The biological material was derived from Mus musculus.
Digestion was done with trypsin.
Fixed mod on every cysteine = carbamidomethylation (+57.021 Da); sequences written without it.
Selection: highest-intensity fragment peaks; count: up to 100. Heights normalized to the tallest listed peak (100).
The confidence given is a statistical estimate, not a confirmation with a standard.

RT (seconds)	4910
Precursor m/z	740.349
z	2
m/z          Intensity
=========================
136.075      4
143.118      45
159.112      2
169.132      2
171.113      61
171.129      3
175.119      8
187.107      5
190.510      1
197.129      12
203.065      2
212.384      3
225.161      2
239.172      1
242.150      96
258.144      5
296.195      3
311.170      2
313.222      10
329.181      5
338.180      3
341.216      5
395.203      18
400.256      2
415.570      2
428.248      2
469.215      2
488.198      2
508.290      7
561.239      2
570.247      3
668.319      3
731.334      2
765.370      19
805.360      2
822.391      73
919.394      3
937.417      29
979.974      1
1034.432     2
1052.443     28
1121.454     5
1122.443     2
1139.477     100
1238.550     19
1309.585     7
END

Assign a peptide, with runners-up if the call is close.
GLAVSDN(deam)GPCLGYR 99%

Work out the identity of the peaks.
136.075 is imm Y | 143.118 is a2+ | 159.112 is internal VS-CO | 171.113 is b2+ | 175.119 is y1+ | 187.107 is internal VS | 203.065 is internal SD | 242.150 is b3+ | 258.144 is internal AVS | 313.222 is a4+ | 338.180 is y2+ | 341.216 is b4+ | 395.203 is y3+ | 400.256 is a5+ | 428.248 is b5+ | 469.215 is y8++ | 508.290 is y4+ | 561.239 is y10-H2O++ | 570.247 is y10++ | 668.319 is y5+ | 731.334 is precursor-H2O++ | 765.370 is y6+ | 805.360 is y7-NH3+ | 822.391 is y7+ | 937.417 is y8+ | 1034.432 is y9-H2O+ | 1052.443 is y9+ | 1121.454 is y10-H2O+ | 1122.443 is y10-NH3+ | 1139.477 is y10+ | 1238.550 is y11+ | 1309.585 is y12+

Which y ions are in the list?
y1, y2, y3, y4, y5, y6, y7, y8, y9, y10, y11 and y12.

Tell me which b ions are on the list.
b2, b3, b4 and b5.